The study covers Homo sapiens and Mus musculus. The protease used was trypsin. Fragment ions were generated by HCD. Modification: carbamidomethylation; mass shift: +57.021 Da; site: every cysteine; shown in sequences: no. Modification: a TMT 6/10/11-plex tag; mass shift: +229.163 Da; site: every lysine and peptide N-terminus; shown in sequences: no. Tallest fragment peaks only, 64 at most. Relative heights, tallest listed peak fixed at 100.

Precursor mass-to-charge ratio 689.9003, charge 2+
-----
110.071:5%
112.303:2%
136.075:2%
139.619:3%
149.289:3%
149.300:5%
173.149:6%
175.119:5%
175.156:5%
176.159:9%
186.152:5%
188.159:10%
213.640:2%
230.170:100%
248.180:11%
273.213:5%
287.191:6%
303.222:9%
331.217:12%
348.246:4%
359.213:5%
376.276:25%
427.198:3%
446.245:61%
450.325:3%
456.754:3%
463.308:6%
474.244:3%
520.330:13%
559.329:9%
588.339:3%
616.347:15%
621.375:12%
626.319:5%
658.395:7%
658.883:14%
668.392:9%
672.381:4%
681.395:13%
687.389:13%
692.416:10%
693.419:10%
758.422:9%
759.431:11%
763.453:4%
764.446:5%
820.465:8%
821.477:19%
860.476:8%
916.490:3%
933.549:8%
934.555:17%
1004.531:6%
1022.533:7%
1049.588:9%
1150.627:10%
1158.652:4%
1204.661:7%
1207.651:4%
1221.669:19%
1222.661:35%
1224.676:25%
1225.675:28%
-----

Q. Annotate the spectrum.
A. 230.170 whole tag, 303.222 a1, 331.217 b1, 376.276 y1, 446.245 b2, 463.308 y2, 520.330 y3, 559.329 b3, 616.347 b4, 621.375 y4, 681.395 parent-NH3++, 687.389 b5, 692.416 y5, 758.422 b6, 763.453 y6, 820.465 y7, 916.490 b8, 933.549 y8

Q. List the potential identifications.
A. TDLGAATGSK
Certainty: secure, 99%

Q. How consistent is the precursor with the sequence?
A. Compared with the calculated m/z (689.9007), the error amounts to -0.6 ppm.

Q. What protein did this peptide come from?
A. H/ACA ribonucleoprotein complex subunit 2 (Nhp2, Q9CRB2, Mus musculus), residues 112 to 121.

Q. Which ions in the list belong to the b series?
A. b1, b2, b3, b4, b5, b6 and b8.

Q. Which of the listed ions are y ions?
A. y1, y2, y3, y4, y5, y6, y7 and y8.